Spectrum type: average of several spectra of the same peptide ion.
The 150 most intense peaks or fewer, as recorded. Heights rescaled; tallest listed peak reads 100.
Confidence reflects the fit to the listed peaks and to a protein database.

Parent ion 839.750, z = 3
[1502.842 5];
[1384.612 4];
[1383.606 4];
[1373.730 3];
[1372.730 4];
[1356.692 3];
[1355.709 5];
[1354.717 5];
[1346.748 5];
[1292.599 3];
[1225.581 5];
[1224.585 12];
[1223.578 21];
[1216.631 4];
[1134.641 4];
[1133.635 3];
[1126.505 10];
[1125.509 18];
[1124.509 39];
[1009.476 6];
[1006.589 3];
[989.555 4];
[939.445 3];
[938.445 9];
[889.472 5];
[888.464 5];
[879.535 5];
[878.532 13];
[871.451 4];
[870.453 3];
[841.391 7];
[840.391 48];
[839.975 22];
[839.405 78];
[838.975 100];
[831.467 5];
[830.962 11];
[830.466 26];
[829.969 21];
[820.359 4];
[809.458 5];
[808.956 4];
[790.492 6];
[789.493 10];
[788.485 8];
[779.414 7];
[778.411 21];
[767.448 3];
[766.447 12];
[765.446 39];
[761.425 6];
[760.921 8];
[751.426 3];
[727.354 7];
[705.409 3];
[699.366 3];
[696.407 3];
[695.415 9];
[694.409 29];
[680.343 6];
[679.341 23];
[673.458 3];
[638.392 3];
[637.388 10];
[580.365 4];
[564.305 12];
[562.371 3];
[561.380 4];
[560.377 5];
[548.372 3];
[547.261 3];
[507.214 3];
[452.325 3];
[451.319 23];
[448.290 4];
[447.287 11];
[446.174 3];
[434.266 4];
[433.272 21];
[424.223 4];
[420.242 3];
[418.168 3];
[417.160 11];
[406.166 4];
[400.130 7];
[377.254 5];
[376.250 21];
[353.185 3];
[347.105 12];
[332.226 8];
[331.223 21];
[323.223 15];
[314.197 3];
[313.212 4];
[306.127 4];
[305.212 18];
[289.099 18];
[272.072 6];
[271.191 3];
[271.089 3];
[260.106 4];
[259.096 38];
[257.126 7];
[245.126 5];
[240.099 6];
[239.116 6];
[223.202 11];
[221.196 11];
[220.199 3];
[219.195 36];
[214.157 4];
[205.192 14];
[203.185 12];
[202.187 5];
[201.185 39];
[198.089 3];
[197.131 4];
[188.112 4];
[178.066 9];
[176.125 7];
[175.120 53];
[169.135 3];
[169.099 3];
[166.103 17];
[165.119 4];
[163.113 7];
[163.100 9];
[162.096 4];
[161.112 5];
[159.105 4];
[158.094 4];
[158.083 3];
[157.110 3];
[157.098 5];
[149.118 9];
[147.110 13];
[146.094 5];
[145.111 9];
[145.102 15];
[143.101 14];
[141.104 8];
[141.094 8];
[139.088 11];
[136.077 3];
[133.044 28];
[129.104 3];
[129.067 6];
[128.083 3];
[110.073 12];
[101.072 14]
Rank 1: (itraq8)-QMDVC(cam)ADVC(cam)QQIAGGEK(itraq8) (very high)
Molecular formula: C89[13C]14H173N29[15N]2O35S3 | Intensity explained: 31% | Backbone bonds with an ion: 16 of 16 | Species: Escherichia coli | Order taken from the database: none
Ions assigned:
- imm(Q), 101.072
- imm(C(cam)), 133.044
- intact tag, 305.212
- internal C(cam)AD, 347.105
- internal C(cam)QQ, 417.160
- internal C(cam)QQ M+1, 418.168
- b1, 433.272
- internal DVC(cam)A, 446.174
- y1, 451.319
- y1 M+1, 452.325
- b2, 564.305
- y2, 580.365
- y3, 637.388
- y3 M+1, 638.392
- b3, 679.341
- b3 M+1, 680.343
- y4, 694.409
- y4 M+1, 695.415
- y4 M+2, 696.407
- y5, 765.446
- y5 M+1, 766.447
- y5 M+2, 767.448
- b4, 778.411
- b4 M+1, 779.414
- y6, 878.532
- y6 M+1, 879.535
- b5, 938.445
- b5 M+1, 939.445
- y7-NH3, 989.555
- y7, 1006.589
- b6, 1009.476
- b7, 1124.509
- b7 M+1, 1125.509
- b7 M+2, 1126.505
- y8, 1134.641
- b8, 1223.578
- b8 M+1, 1224.585
- b8 M+2, 1225.581
- b9, 1383.606
- b9 M+1, 1384.612

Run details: The sample under study is from Escherichia coli. MS/MS fragmentation: HCD.